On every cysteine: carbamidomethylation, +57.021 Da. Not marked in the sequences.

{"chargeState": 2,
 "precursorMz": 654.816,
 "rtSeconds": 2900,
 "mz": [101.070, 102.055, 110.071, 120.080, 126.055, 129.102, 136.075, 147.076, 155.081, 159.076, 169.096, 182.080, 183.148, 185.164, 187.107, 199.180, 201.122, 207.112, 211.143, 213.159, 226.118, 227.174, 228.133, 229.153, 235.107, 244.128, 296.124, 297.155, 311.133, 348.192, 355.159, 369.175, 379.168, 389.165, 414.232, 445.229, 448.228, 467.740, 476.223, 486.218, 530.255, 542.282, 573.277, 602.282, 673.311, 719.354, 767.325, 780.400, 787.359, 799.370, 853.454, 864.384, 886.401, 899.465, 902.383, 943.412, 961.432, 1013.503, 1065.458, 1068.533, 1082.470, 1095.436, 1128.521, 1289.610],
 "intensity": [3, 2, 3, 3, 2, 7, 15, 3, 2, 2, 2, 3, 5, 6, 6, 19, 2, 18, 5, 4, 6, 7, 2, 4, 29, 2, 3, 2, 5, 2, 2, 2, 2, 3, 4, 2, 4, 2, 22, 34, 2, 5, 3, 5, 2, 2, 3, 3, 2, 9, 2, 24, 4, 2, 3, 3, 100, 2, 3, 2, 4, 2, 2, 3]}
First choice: AYIPPSGHPPESG (very strong, 99%)
PTMs: none
Elemental formula: C59H85N15O19
Intensity explained: 61%
Cleavages seen: 6 of 12
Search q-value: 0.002
Source protein: Lipoma-preferred partner homolog (Lpp, Q8BFW7)
Species: Mus musculus
Explained peaks: imm. E (102.055) | imm. H (110.071) | imm. Y (136.075) | internal IP-CO (183.148) | a2+ (207.112) | internal IP (211.143) | b2+ (235.107) | b3+ (348.192) | internal PSGH (379.168) | y4+ (389.165) | internal PPSGH (476.223) | y5+ (486.218) | internal PPSGHP (573.277) | y8+ (767.325) | y9+ (864.384) | y10+ (961.432)

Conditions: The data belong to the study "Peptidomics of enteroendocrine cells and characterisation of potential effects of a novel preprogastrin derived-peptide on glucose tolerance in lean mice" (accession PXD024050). The sample was obtained from Mus musculus. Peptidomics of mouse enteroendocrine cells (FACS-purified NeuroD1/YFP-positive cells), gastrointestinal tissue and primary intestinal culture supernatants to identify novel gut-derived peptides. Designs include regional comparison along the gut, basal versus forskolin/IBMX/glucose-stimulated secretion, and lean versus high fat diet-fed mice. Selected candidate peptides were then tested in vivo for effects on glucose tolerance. Protease digestion: not performed. Measured on Q Exactive.